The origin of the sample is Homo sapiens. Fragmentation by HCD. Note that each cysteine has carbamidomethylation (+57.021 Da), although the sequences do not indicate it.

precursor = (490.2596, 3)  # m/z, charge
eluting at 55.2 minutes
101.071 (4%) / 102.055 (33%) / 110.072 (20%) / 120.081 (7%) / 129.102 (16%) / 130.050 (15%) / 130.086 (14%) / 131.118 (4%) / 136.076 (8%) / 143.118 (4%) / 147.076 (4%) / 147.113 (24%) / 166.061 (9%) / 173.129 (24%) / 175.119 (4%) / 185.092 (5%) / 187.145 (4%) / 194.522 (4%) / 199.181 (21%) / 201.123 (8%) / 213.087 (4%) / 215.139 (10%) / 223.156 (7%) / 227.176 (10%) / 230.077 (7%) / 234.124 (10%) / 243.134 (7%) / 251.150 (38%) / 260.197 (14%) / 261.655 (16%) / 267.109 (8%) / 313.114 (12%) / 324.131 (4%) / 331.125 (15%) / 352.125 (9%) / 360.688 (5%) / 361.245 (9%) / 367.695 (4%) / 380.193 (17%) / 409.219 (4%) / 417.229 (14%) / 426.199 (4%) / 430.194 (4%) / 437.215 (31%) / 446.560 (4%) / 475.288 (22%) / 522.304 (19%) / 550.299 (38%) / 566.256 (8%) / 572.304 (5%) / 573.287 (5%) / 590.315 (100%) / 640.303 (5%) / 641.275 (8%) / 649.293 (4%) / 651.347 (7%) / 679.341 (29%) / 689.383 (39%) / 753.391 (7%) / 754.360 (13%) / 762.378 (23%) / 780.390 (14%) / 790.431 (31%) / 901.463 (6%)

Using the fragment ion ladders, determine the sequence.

Precursor m/z 490.2596, charge 3+, neutral mass 1467.757 Da.

The y ions, taken from the C-terminus, build up from water plus a proton (19.018):
y1 147.113: +128.095 = K
y2 260.197: +113.084 = L/I
y3 361.245: +101.048 = T
y4 475.288: +114.043 = N
y5 590.315: +115.027 = D
y6 689.383: +99.068 = V
y7 790.431: +101.048 = T
The whole peptide (MH+) lies 678.33 above the last y ion, matching a stretch of undetermined residues

Reading from the N-terminal end, the b series starts at a proton (1.007):
b2 251.150: +250.143 = maybe H + L/I; order not shown
b3 380.193: +129.043 = E
b4 437.215: +57.022 = G
b5 550.299: +113.084 = L/I
b6 679.341: +129.042 = E
b7 780.390: +101.049 = T

Partial sequence: [250.143 Da]EGLETVDNTLK. Read L as L or I.

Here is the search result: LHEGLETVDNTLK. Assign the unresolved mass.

250.143 = LH (calculated 250.143)
Peptide mass: 1467.757 Da (calculated).

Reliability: near certain
Annotation: 590.315 [y5] | 689.383 [y6] | 550.299 [b5] | 251.150 [b2] | 102.055 [E immonium] | 437.215 [b4] | 790.431 [y7] | 679.341 [b6] | 173.129 [int(TV-CO)] | 147.113 [y1] | 762.378 [b7-H2O] | 475.288 [y4] | 110.072 [H immonium] | 522.304 [a5] | 380.193 [b3] | 129.102 [y1-H2O] | 331.125 [int(DNT)] | 130.086 [y1-NH3] | 780.390 [b7] | 260.197 [y2] | 313.114 [int(DNT-H2O)] | 215.139 [int(TL)] | 361.245 [y3] | 201.123 [int(TV)] | 267.109 [int(HE)] | 651.347 [a6] | 230.077 [int(DN)] | 243.134 [int(LE)] | 223.156 [a2] | 901.463 [y8-H2O] | 573.287 [y5-NH3] | 572.304 [y5-H2O] | 409.219 [a4] | 324.131 [int(HEG)] | 187.145 [int(TL-CO)] | 430.194 [int(TVDN)]